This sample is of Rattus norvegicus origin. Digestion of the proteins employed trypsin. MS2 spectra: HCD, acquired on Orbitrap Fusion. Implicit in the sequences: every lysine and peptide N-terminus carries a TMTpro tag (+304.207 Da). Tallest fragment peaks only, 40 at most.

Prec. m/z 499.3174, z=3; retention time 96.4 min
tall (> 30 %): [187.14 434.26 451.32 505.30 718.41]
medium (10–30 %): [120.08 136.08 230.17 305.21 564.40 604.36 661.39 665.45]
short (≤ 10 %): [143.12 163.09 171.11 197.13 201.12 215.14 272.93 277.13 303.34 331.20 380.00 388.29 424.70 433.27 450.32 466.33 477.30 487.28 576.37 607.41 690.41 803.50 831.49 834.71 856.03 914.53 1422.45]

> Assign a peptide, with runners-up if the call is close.
EAVGGITIK, 99%

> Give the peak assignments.
451.32 y1 | 718.41 b5 | 505.30 b2 | 434.26 b1 | 187.14 internal-IT-CO | 661.39 b4 | 604.36 b3 | 564.40 y2 | 305.21 cleaved tag | 665.45 y3 | 831.49 b6 | 803.50 a6 | 143.12 internal-AV-CO | 477.30 a2 | 690.41 a5 | 576.37 a3 | 215.14 internal-IT | 914.53 b7-H2O | 197.13 internal-IT-H2O | 487.28 b2-H2O | 171.11 internal-AV

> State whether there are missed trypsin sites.
None.